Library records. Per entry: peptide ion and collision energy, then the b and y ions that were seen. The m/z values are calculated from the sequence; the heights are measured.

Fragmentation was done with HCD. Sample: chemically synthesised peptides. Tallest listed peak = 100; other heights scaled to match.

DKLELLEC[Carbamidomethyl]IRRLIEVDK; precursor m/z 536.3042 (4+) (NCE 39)
147.113 75 y1
244.129 67 b2
262.140 36 y2
357.213 35 b3
361.208 12 y3
434.583 6 y10^3+
476.266 13 b11^3+
477.598 3 y11^3+
486.256 7 b4
490.251 7 y4
515.292 15 y12^3+
552.987 49 y13^3+
571.356 3 y9^2+
594.670 3 b14^3+
596.001 55 y14^3+
599.340 8 b5
603.335 4 y5
627.692 7 b15^3+
633.696 70 y15^3+
651.372 11 y10^2+
666.035 4 b16^3+
713.895 20 b11^2+
715.893 26 y11^2+
770.437 19 b12^2+
772.435 68 y12^2+
828.977 100 y13^2+
891.501 4 b14^2+
893.498 69 y14^2+

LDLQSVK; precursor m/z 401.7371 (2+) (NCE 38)
147.113 100 y1
229.118 64 b2
246.181 24 y2
333.213 61 y3
461.272 25 y4
574.356 38 y5
689.383 60 y6

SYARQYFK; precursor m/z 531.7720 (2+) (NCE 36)
147.113 67 y1
251.103 26 b2
294.181 35 y2
303.653 9 b5^2+
322.140 5 b3
385.185 3 b6^2+
406.724 6 y6^2+
457.245 4 y3
478.241 41 b4
488.256 10 y7^2+
585.303 3 y4
606.299 65 b5
769.363 100 b6
812.441 65 y6
916.431 36 b7
975.505 6 y7